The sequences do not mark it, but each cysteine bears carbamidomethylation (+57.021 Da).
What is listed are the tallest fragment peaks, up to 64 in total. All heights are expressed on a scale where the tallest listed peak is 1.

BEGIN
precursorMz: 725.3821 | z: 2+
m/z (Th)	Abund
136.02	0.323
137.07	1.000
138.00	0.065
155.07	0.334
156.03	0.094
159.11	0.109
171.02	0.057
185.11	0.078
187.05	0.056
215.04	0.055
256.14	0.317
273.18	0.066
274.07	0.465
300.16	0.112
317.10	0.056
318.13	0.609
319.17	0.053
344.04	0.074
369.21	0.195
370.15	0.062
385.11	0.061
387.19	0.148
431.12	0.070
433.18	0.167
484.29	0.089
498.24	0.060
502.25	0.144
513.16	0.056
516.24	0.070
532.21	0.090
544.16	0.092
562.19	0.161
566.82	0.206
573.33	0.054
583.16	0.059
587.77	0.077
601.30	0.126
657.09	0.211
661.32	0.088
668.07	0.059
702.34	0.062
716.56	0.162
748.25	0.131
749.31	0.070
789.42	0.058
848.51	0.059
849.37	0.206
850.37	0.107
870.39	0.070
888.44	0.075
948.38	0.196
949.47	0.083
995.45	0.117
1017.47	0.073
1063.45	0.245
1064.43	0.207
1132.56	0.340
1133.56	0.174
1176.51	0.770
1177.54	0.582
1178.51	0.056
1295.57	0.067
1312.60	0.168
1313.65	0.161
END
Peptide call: HK[Label:13C(6)15N(2)]LDVTSVEDYK[Label:13C(6)15N(2)]
ID confidence: confident, 99%
Runners-up: none found
PTMs: a heavy SILAC label on K2 and a heavy SILAC label on K12 | Elemental formula: C51[13C]12H100N12[15N]4O22 | Share of listed intensity explained: 85% | Cleavages seen: 11 of 11 | Observed mass: 1448.750 Da | Residues whose order the peaks leave open: none
Ions assigned: 136.02 immonium Y, 137.07 y1-H2O, 155.07 y1, 256.14 b2-H2O, 274.07 b2, 300.16 y2-H2O, 318.13 y2, 369.21 b3-H2O, 387.19 b3, 433.18 y3, 484.29 b4-H2O, 502.25 b4, 532.21 y9^2+, 544.16 y4-H2O, 562.19 y4, 566.82 b10^2+, 573.33 a5, 583.16 b5-H2O, 601.30 b5, 657.09 y11^2+, 661.32 y5, 702.34 b6, 716.56 precursor-H2O^2+, 748.25 y6, 749.31 y6 iso1, 789.42 b7, 849.37 y7, 850.37 y7 iso1, 870.39 b8-H2O, 888.44 b8, 948.38 y8, 949.47 y8 iso1, 1017.47 b9, 1063.45 y9, 1064.43 y9 iso1, 1132.56 b10, 1133.56 b10 iso1, 1176.51 y10, 1177.54 y10 iso1, 1312.60 y11, 1313.65 y11 iso1

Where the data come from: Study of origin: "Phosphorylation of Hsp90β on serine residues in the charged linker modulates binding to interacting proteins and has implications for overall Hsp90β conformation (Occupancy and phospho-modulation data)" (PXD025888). organism=Homo sapiens. MS instrument: Orbitrap Fusion. The fragment scans are low resolution (about ±0.5 m/z).